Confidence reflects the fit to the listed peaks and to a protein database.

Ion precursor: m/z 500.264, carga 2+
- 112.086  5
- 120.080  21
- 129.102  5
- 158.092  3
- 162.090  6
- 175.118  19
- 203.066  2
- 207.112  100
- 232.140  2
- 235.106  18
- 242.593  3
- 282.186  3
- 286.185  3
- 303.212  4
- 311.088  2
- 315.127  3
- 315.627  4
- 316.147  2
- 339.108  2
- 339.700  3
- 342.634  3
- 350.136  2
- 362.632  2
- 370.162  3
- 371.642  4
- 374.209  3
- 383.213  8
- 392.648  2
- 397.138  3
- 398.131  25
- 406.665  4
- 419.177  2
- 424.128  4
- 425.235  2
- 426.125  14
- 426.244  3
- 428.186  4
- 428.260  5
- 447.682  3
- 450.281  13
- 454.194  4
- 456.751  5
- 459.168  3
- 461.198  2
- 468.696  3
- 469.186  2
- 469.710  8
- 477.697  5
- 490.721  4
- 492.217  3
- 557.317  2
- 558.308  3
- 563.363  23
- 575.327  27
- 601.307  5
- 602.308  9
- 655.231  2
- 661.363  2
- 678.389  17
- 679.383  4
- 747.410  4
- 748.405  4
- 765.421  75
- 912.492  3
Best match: SFSDLFKR (confidence 99%)
Chemical formula: C46H70N12O13; Calculated monoisotopic mass: 998.5185 Da; Bonds covered: 7 of 7; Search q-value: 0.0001; Protein match: Transforming acidic coiled-coil-containing protein 3 (TACC3, Q9Y6A5); Residues: 721-728
Labelled peaks:
- a2, 207.11
- y6, 765.42
- y4, 563.36
- F immonium, 120.08
- y1, 175.12
- b2, 235.11
- y5, 678.39
- y3, 450.28
- y6++, 383.21
- y7++, 456.75
- R-NH3 immonium, 112.09
- y2, 303.21
- y6-H2O, 747.41
- y5++, 339.70
- y4++, 282.19
- y2-NH3, 286.19
- y7, 912.49
- y6-H2O++, 374.21
- y1-NH3, 158.09
- y5-NH3, 661.36
- internal-FSD, 350.14
- internal-SD, 203.07
- internal-SDL, 316.15

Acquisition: The sample derives from Homo sapiens. The study looks for interaction partners that may mediate oncogenesis driven by the FGFR3-TACC3 fusion in lung cancer. FLAG immunoprecipitates from A549 cells expressing FGFR3 or one of two FGFR3-TACC3 fusion variants (FTS, FTL) were analysed by label-free quantitative proteomics. The sample was digested using trypsin. The instrument in this experiment was Orbitrap Exploris 480; ions were fragmented by HCD.